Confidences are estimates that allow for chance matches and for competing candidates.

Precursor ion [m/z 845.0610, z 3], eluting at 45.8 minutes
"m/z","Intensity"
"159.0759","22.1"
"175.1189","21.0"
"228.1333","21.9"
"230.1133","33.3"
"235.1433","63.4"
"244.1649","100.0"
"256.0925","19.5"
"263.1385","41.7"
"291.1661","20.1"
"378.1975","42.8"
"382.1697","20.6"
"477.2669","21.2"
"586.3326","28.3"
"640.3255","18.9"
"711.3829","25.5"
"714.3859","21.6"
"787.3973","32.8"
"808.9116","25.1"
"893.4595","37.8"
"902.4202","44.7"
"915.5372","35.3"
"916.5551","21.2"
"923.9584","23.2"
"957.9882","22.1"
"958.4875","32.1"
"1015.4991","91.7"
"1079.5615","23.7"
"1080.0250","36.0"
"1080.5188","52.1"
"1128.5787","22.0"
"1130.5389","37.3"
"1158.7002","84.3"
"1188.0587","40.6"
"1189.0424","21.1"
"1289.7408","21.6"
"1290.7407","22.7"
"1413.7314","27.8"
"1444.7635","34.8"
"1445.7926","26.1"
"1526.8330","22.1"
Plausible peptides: {"ASDTEDEGIMREALLDFYVSSGK": "firm"}
Modified residues: none | Calculated mass: 2532.1690 Da | Mass error: -3.1 ppm | Share of listed intensity explained: 44% | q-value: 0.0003 | Order not fixed by the main ion series: A1-S2, E5-D6, G8-A13, S21-K23
Annotation: {"291.1661": "y3", "378.1975": "y4", "477.2669": "y5", "640.3255": "y6", "787.3973": "y7", "902.4202": "y8", "1015.4991": "y9", "1128.5787": "y10", "893.4595": "y16²⁺", "957.9882": "y17²⁺", "1080.0250": "y19²⁺", "1130.5389": "y20²⁺", "1188.0587": "y21²⁺", "159.0759": "b2", "256.0925": "b3-H2O", "958.4875": "y17²⁺ isotope", "1080.5188": "y19²⁺ isotope"}

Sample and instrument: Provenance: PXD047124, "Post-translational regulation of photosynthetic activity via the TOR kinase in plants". Material from Nicotiana benthamiana was analysed. Sample details: material: leaf; treatment: vehicle (DMSO). enzyme=trypsin. The spectra come from Q Exactive, and fragmentation was by HCD.